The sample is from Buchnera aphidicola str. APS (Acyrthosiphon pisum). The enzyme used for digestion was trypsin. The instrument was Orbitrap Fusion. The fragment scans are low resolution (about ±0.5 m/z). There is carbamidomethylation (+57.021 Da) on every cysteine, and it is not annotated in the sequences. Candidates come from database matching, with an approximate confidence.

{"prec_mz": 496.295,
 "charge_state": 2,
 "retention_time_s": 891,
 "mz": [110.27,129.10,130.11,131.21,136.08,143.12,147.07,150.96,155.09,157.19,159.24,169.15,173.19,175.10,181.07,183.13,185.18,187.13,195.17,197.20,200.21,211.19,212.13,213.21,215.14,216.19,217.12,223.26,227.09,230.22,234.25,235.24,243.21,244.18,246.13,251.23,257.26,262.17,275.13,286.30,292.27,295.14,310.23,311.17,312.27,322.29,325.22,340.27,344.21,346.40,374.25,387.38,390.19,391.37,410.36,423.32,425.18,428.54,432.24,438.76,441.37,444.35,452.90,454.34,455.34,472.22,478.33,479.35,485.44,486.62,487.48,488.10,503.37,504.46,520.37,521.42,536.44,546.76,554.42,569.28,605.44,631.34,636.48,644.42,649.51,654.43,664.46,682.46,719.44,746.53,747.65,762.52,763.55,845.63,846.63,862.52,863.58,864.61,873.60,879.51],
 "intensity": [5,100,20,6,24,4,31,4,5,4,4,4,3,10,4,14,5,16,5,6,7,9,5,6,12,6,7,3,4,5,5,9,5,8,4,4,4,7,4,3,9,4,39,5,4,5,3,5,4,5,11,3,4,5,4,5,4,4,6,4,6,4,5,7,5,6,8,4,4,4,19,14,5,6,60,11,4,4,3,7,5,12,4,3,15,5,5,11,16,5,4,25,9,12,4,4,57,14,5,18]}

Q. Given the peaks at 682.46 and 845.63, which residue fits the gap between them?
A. The gap amounts to 163.17; the matching residue is tyrosine (Y) at residue mass 163.06.

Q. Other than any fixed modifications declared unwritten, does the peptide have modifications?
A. Modifications to report: none.

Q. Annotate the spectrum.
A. y1 +K at 147.07, y2 +Y at 310.23, y3 +I at 423.32, y4 +P at 520.37, y5 +E at 649.51, y6 +I at 762.52, y7 +T at 863.58, b2 +KT at 230.22, b6 at 682.46, b7 +Y at 845.63, y1-H2O at 129.10, y2-H2O at 292.27, y4-NH3 at 503.37, y5-H2O at 631.34, b2-NH3 at 213.21, b4-H2O at 454.34, b6-H2O at 664.46, prec-H2O++ at 487.48, imm. Y at 136.08, y4 iso1 at 521.42, y6 iso1 at 763.55, b7 iso1 at 846.63, y7 iso1 at 864.61

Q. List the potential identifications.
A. KTIEPIYK, probability 0.99

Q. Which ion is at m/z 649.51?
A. m/z 649.51, ion y5, the last 5 residues (EPIYK), charge 1+.

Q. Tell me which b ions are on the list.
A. b2, b6 and b7.

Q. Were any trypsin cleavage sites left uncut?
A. Missed sites: 1, after K1.